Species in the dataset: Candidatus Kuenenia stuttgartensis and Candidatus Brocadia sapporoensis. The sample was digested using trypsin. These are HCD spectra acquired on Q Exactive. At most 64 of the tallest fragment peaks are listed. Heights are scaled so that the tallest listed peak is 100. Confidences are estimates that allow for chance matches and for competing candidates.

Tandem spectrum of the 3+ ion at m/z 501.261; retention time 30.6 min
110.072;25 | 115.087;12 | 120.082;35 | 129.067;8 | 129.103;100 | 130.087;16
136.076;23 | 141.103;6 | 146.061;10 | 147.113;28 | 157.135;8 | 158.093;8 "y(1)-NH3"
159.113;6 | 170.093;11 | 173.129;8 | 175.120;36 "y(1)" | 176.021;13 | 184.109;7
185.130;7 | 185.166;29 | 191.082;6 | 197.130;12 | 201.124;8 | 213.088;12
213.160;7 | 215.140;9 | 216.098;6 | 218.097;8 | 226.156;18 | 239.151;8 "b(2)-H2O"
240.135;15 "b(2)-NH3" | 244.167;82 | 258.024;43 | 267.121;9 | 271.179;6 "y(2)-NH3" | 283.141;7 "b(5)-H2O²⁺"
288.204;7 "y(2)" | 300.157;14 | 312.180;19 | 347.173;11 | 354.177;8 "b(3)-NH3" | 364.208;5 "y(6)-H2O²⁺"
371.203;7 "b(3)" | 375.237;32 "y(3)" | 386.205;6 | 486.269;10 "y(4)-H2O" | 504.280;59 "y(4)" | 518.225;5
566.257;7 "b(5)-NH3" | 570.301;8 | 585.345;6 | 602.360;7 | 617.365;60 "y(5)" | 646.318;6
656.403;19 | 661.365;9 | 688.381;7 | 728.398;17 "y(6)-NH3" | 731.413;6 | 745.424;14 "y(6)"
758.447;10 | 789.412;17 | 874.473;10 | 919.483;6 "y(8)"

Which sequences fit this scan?
#1 QKNPDSSQIESLR [99%]

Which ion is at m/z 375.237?
The peak at m/z 375.237 is the ion y(3), which here means the last 3 residues (SLR), charge 1+.

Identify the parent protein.
Uncharacterized protein (KsCSTR_32160, Q1Q4S1, Kuenenia stuttgartiensis), residues 42 to 54.

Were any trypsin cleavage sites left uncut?
The chain stayed uncut after K2, which makes 1.